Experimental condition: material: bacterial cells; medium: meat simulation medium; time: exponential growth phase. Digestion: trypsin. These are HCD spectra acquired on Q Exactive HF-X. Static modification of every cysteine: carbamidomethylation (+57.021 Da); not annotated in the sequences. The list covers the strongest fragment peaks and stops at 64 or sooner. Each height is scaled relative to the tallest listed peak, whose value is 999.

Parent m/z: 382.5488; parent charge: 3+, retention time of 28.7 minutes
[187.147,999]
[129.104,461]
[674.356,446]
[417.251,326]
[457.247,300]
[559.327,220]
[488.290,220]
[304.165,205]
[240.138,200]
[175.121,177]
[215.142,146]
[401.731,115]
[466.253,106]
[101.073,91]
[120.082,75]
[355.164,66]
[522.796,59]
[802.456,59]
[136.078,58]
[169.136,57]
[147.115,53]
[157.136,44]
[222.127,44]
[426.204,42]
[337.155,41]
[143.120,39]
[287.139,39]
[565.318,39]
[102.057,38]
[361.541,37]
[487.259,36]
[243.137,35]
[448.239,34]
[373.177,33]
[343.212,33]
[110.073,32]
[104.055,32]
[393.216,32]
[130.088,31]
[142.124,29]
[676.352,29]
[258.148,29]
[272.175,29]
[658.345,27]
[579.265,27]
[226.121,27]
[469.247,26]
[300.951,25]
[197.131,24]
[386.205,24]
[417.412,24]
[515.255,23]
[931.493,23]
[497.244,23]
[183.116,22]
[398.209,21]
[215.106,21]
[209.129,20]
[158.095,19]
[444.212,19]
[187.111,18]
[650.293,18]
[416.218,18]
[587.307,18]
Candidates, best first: {"TIEKDAALER": "99%"}
PTMs: none
Calculated mass: 1144.6088 Da
Precursor error: +13.7 ppm
Share of listed intensity explained: 70%
Backbone bonds with an ion: 9 of 9
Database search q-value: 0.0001
Peak annotations: E immonium (102.057), y1-NH3 (158.095), y1 (175.121), a2 (187.147), b2-H2O (197.131), y3^2 (209.129), b2 (215.142), internal EK-H2O (240.138), internal IE (243.137), internal EK (258.148), y2-NH3 (287.139), y2 (304.165), internal EKD-H2O (355.164), internal EKD (373.177), y7-NH3^2 (393.216), y7^2 (401.731), y3 (417.251), internal EKDA (444.212), y8-H2O^2 (457.247), y8^2 (466.253), y4 (488.290), y9^2 (522.796), y5 (559.327), b5 (587.307), b6 (658.345), y6 (674.356), y7 (802.456), y8 (931.493)